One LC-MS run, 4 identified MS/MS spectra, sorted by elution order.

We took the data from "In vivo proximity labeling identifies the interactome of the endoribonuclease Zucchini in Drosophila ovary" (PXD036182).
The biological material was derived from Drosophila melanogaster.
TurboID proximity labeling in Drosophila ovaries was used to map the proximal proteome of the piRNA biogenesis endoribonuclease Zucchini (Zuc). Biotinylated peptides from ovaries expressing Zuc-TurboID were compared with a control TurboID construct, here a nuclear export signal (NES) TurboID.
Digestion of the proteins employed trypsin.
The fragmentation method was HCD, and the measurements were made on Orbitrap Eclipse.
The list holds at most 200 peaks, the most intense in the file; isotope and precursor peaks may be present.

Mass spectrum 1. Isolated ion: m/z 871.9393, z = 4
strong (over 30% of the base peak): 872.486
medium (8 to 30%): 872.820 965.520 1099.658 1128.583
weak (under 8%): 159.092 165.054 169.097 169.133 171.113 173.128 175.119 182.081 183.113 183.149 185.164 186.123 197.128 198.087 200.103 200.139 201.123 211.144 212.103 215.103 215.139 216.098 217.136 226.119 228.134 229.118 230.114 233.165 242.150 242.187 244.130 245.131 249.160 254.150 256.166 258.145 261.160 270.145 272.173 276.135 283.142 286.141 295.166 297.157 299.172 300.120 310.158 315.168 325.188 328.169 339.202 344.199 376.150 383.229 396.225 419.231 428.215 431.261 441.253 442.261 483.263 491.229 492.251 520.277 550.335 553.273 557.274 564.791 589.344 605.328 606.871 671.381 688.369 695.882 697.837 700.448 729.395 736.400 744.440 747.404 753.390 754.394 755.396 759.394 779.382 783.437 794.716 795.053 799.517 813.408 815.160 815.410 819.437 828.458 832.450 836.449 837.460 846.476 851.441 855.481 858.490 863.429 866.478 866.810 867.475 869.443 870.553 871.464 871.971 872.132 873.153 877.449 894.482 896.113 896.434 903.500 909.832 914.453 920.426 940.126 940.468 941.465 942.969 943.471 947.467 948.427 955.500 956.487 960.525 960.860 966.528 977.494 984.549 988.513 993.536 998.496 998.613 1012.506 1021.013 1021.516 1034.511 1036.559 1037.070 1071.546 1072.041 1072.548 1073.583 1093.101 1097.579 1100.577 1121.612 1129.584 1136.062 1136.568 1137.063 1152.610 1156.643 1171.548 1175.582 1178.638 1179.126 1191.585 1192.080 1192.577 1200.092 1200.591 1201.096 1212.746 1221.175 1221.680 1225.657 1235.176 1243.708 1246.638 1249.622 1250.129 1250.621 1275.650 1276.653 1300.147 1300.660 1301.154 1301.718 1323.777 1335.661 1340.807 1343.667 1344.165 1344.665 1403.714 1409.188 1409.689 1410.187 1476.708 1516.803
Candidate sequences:
1. NIPVMLMSTVQETGVMEVKTEAC(cam)ERLLSYR (prob. 0.90)
Modified residues: carbamidomethylation on C23
Molecular formula: C148H250N40O48S4
Precursor neutral mass: 3483.728 Da
Residues whose order the peaks leave open: N1-I2, V4-M5, G14-V15, E17-Y29
Assigned peaks: 175.119 y(1), 200.139 a(2), 228.134 b(2), 325.188 b(3), 815.160 y(28)++++, 815.410 y(28)++++ M+1, 877.449 y(14)++, 896.113 y(23)+++, 942.969 y(15)++, 943.471 y(15)++ M+1, 977.494 y(25)+++, 1012.506 y(17)-NH3++, 1021.013 y(17)++, 1021.516 y(17)++ M+1, 1071.546 y(18)++, 1072.041 y(18)++ M+1, 1072.548 y(18)++ M+2, 1136.062 y(19)++, 1136.568 y(19)++ M+1, 1137.063 y(19)++ M+2, 1191.585 y(20)-NH3++, 1192.080 y(20)-NH3++ M+1, 1192.577 y(20)-NH3++ M+2, 1200.092 y(20)++, 1200.591 y(20)++ M+1, 1201.096 y(20)++ M+2, 1249.622 y(21)++, 1250.129 y(21)++ M+1, 1250.621 y(21)++ M+2, 1300.147 y(22)++, 1343.667 b(12), 1344.665 b(12) M+1, 1409.188 y(24)++, 1409.689 y(24)++ M+1, 1410.187 y(24)++ M+2

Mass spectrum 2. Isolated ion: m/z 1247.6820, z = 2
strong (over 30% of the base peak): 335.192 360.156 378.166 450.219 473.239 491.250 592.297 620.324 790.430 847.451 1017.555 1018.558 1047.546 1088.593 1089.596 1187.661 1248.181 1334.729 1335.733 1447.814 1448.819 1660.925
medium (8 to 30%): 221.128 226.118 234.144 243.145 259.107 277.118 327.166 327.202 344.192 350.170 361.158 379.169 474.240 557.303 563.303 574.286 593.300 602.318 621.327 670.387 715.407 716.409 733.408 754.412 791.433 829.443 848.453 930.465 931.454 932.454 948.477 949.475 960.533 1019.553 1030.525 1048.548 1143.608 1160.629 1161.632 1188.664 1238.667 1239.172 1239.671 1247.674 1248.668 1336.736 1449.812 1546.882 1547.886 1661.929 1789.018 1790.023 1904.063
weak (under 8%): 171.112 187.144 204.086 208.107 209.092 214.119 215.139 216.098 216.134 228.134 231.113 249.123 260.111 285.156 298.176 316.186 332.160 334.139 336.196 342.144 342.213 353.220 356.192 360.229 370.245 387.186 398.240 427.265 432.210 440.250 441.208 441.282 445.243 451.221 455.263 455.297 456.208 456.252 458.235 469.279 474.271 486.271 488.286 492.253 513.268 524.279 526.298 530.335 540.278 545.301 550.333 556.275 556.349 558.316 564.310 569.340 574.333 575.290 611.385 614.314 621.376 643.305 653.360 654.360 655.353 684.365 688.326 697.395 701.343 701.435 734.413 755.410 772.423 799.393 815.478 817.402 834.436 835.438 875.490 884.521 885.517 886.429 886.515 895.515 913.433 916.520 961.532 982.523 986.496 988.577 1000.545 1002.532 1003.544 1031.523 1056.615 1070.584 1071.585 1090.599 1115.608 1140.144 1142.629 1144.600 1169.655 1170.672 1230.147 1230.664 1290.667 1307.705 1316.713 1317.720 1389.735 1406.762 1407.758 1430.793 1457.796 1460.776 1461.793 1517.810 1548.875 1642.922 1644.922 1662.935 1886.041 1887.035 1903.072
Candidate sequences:
1. (ac)-SFTLTNKNVIFVAGLGGIGLDTSK (prob. 0.99)
Modified residues: acetylation on the N-terminus
Molecular formula: C113H184N28O35
Precursor neutral mass: 2493.349 Da
Residues whose order the peaks leave open: S1-F2, S23-K24
Assigned peaks: 171.112 internal-VA, 187.144 internal-TL-CO, 214.119 internal-NV, 215.139 internal-TL, 216.098 internal-TN, 216.134 y(2)-H2O, 228.134 internal-VAG, 234.144 y(2), 243.145 internal-NK, 249.123 a(2), 259.107 b(2)-H2O, 260.111 b(2)-H2O M+1, 277.118 b(2), 285.156 internal-GLGG, 298.176 internal-TLT-H2O, 316.186 internal-TLT, 327.202 internal-NVI, 335.192 y(3), 336.196 y(3) M+1, 342.213 internal-KNV, 344.192 internal-TNK, 350.170 a(3), 360.156 b(3)-H2O, 360.229 internal-VIF, 361.158 b(3)-H2O M+1, 378.166 b(3), 379.169 b(3) M+1, 387.186 internal-GLDT, 432.210 y(4)-H2O, 450.219 y(4), 451.221 y(4) M+1, 455.297 internal-KNVI, 458.235 internal-TNKN, 473.239 b(4)-H2O, 474.240 b(4)-H2O M+1, 474.271 internal-NVIF, 491.250 b(4), 492.253 b(4) M+1, 563.303 y(5), 564.310 y(5) M+1, 574.286 b(5)-H2O, 575.290 b(5)-H2O M+1, 592.297 b(5), 593.300 b(5) M+1, 602.318 y(6)-H2O, 620.324 y(6), 621.327 y(6) M+1, 688.326 b(6)-H2O, 733.408 y(7), 734.413 y(7) M+1, 772.423 y(8)-H2O, 790.430 y(8), 791.433 y(8) M+1, 817.402 b(7)-NH3, 829.443 y(9)-H2O, 834.436 b(7), 835.438 b(7) M+1, 847.451 y(9), 848.453 y(9) M+1, 930.465 b(8)-H2O, 931.454 b(8)-NH3, 932.454 b(8)-NH3 M+1, 948.477 b(8), 949.475 b(8) M+1, 960.533 y(10), 961.532 y(10) M+1, 1017.555 y(11), 1018.558 y(11) M+1, 1019.553 a(9), 1030.525 b(9)-NH3, 1031.523 b(9)-NH3 M+1, 1047.546 b(9), 1048.548 b(9) M+1, 1070.584 y(12)-H2O, 1071.585 y(12)-H2O M+1, 1088.593 y(12), 1089.596 y(12) M+1, 1090.599 y(12) M+2, 1142.629 b(10)-H2O, 1143.608 b(10)-NH3, 1160.629 b(10), 1161.632 b(10) M+1, 1169.655 y(13)-H2O, 1187.661 y(13), 1188.664 y(13) M+1, 1238.667 parent-H2O++, 1239.172 parent-H2O++ M+1, 1239.671 parent-H2O++ M+2, 1247.674 parent++, 1248.181 parent++ M+1, 1290.667 b(11)-NH3, 1307.705 b(11), 1316.713 y(14)-H2O, 1317.720 y(14)-H2O M+1, 1334.729 y(14), 1335.733 y(14) M+1, 1336.736 y(14) M+2, 1389.735 b(12)-NH3, 1406.762 b(12), 1407.758 b(12) M+1, 1430.793 y(15)-NH3, 1447.814 y(15), 1448.819 y(15) M+1, 1449.812 y(15) M+2, 1460.776 b(13)-NH3, 1517.810 b(14)-NH3, 1546.882 y(16), 1547.886 y(16) M+1, 1642.922 y(17)-H2O, 1660.925 y(17), 1661.929 y(17) M+1, 1662.935 y(17) M+2, 1789.018 y(18), 1790.023 y(18) M+1, 1886.041 y(19)-NH3, 1887.035 y(19)-NH3 M+1, 1903.072 y(19), 1904.063 y(19) M+1

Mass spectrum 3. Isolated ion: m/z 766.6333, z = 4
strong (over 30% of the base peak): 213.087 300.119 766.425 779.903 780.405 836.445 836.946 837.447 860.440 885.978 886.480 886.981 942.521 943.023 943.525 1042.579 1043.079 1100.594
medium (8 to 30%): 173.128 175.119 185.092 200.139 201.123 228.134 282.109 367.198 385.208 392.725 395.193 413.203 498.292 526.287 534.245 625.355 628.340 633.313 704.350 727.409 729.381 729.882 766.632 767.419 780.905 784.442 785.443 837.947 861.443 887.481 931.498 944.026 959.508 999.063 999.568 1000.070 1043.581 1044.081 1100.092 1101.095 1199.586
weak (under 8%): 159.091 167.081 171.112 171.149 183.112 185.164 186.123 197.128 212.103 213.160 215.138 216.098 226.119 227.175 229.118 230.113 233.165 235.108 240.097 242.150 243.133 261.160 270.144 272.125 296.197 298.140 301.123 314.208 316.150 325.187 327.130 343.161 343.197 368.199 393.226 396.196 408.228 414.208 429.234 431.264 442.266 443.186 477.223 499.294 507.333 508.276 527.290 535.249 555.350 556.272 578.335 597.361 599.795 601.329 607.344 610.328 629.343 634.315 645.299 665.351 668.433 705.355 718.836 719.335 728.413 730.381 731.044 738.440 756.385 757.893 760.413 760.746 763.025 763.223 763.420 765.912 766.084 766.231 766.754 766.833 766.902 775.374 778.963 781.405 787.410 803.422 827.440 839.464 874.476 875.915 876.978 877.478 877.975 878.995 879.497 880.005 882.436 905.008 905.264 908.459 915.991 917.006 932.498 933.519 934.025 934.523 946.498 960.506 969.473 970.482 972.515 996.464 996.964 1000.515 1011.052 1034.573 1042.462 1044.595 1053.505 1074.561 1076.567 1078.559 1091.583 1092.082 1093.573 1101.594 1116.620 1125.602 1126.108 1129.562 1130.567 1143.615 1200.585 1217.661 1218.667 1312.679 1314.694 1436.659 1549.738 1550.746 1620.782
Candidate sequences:
1. NLDPQRYIEC(cam)FIAEQNLVGVAVGAAC(cam)R (prob. 0.99)
Modified residues: carbamidomethylation on C10 and carbamidomethylation on C26
Molecular formula: C132H211N39O41S2
Precursor neutral mass: 3062.504 Da
Residues whose order the peaks leave open: N1-L2, P4-I8, Q15-N16, A24-C26
Assigned peaks: 175.119 y(1), 200.139 a(2), 228.134 b(2), 343.161 b(3), 477.223 y(4), 534.245 y(5), 535.249 y(5) M+1, 633.313 y(6), 634.315 y(6) M+1, 645.299 b(10)++, 704.350 y(7), 705.355 y(7) M+1, 718.836 b(11)++, 719.335 b(11)++ M+1, 757.893 y(15)++, 766.632 parent++++, 775.374 b(12)++, 803.422 y(8), 860.440 y(9), 861.443 y(9) M+1, 959.508 y(10), 960.506 y(10) M+1, 996.464 b(16)++, 996.964 b(16)++ M+1, 1000.515 b(8), 1129.562 b(9), 1130.567 b(9) M+1, 1314.694 y(13), 1436.659 b(11), 1549.738 b(12), 1550.746 b(12) M+1, 1620.782 b(13)

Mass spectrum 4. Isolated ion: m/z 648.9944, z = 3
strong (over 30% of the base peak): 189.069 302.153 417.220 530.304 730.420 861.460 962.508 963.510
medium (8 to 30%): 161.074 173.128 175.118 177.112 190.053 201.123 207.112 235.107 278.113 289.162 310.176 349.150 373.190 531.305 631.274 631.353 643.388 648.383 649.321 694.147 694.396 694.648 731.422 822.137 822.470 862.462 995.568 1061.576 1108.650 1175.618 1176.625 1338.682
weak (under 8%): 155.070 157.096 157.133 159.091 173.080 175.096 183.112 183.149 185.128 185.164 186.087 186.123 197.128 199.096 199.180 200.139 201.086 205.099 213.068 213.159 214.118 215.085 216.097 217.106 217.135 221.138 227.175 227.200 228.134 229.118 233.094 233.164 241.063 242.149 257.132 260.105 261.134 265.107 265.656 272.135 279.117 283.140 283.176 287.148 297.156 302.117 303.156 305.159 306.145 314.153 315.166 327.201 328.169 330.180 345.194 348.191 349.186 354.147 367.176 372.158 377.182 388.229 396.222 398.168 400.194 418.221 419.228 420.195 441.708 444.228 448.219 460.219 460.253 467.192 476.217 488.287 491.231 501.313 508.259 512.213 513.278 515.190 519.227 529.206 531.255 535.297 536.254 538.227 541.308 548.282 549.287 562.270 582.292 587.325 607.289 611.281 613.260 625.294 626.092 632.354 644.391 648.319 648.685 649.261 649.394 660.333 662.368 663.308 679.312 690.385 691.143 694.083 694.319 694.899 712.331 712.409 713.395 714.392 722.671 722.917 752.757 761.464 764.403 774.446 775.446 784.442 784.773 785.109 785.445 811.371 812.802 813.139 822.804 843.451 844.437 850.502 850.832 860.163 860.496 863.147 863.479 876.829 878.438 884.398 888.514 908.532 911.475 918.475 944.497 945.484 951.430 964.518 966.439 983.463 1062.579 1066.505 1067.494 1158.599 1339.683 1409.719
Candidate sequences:
1. GMLAYAYNVTMSLIQNR (prob. 0.99)
Modified residues: none
Molecular formula: C85H137N23O25S2
Precursor neutral mass: 1943.961 Da
Residues whose order the peaks leave open: G1-M2
Assigned peaks: 157.133 internal-LA-CO, 161.074 a(2), 173.128 internal-VT-CO, 175.118 y(1), 183.112 internal-VT-H2O, 185.128 internal-LA, 186.123 internal-NV-CO, 189.069 b(2), 199.180 internal-LI-CO, 201.123 internal-VT, 205.099 internal-TM-CO, 207.112 internal-AY-CO, 214.118 internal-NV, 215.085 internal-TM-H2O, 227.175 internal-LI, 233.094 internal-TM, 235.107 internal-AY, 242.149 internal-IQ, 265.656 y(4)++, 272.135 y(2)-NH3, 278.113 internal-YN, 279.117 internal-YN M+1, 289.162 y(2), 297.156 internal-NVT-H2O, 302.153 b(3), 303.156 b(3) M+1, 306.145 internal-AYA, 315.166 internal-NVT, 345.194 a(4), 348.191 internal-LAY, 349.150 internal-AYN, 373.190 b(4), 377.182 internal-YNV, 398.168 internal-YAY, 400.194 y(3)-NH3, 417.220 y(3), 418.221 y(3) M+1, 419.228 internal-LAYA, 448.219 internal-AYNV, 508.259 a(5), 512.213 internal-YAYN, 513.278 y(4)-NH3, 530.304 y(4), 531.305 y(4) M+1, 536.254 b(5), 607.289 b(6), 643.388 y(5), 644.391 y(5) M+1, 712.409 y(6)-H2O, 713.395 y(6)-NH3, 730.420 y(6), 731.422 y(6) M+1, 843.451 y(7)-H2O, 844.437 y(7)-NH3, 861.460 y(7), 862.462 y(7) M+1, 884.398 b(8), 944.497 y(8)-H2O, 945.484 y(8)-NH3, 962.508 y(8), 963.510 y(8) M+1, 964.518 y(8) M+2, 966.439 b(9)-NH3, 983.463 b(9), 1061.576 y(9), 1062.579 y(9) M+1, 1066.505 b(10)-H2O, 1067.494 b(10)-NH3, 1158.599 y(10)-NH3, 1175.618 y(10), 1176.625 y(10) M+1, 1338.682 y(11), 1339.683 y(11) M+1, 1409.719 y(12)